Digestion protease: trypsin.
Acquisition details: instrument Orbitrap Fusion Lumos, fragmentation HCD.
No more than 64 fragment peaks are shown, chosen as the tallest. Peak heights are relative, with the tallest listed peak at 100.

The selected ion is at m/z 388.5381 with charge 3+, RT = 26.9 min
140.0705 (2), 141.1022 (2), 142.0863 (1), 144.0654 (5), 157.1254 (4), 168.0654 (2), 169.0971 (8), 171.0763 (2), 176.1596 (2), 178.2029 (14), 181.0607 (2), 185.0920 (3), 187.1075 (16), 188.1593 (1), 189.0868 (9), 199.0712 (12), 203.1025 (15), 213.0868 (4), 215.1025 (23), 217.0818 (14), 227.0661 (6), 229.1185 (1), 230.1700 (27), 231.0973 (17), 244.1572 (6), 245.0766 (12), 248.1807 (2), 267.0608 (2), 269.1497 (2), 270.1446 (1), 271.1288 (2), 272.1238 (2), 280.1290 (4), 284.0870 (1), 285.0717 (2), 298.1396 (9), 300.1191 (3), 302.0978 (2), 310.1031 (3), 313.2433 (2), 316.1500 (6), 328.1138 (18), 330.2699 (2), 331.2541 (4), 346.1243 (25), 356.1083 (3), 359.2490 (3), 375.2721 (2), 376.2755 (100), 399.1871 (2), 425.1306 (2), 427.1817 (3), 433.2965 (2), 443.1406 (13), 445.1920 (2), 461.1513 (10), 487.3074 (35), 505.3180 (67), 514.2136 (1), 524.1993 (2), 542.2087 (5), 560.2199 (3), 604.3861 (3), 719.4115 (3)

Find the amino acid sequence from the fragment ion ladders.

With a charge of 3+, the precursor at m/z 388.5381 amounts to 1162.592 Da as a neutral molecule.

Beginning at water plus a proton (19.018), read the y ions from the C-terminus:
y1 376.2755: +357.2577 = K(+229.16)
y2 505.3180: +129.0425 = E
y3 604.3861: +99.0681 = V
y4 719.4115: +115.0254 = D
From the last y ion up to MH+: 444.19 = residues not identified by this step

With a proton (1.007) as the starting point, the b ladder from the N-terminus reads:
b2 215.1025: +214.0952 = a gap, perhaps D + V
b3 316.1500: +101.0475 = T
b4 445.1920: +129.0420 = E
b5 560.2199: +115.0279 = D
(MH+ - H2O) less the final b ion: 585.37 = residues not identified by this step

What the steps support is (214.0952 Da)TEDVEK[TMT6plex]; they leave the rest open.

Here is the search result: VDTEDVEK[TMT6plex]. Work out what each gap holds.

214.0952 = VD (calculated 214.095)
Total: 1162.592 Da calculated, 1162.592 Da from the precursor.

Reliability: 99%
Peaks accounted for: 376.2755: y1 +K[TMT6plex], 505.3180: y2 +E, 604.3861: y3 +V, 719.4115: y4 +D, 215.1025: b2 +VD, 316.1500: b3 +T, 445.1920: b4 +E, 560.2199: b5 +D, 359.2490: y1-NH3, 487.3074: y2-H2O, 244.1572: y2-H2O 2+, 298.1396: b3-H2O, 427.1817: b4-H2O, 542.2087: b5-H2O, 187.1075: a2, 189.0868: DT-CO internal, 199.0712: DT-H2O internal, 203.1025: TE-CO internal, 213.0868: TE-H2O internal, 217.0818: DT internal, 227.0661: ED-H2O internal, 229.1185: VE internal, 231.0973: TE internal, 245.0766: ED internal, 328.1138: DTE-H2O internal, 346.1243: DTE internal, 461.1513: DTED internal, 230.1700: intact tag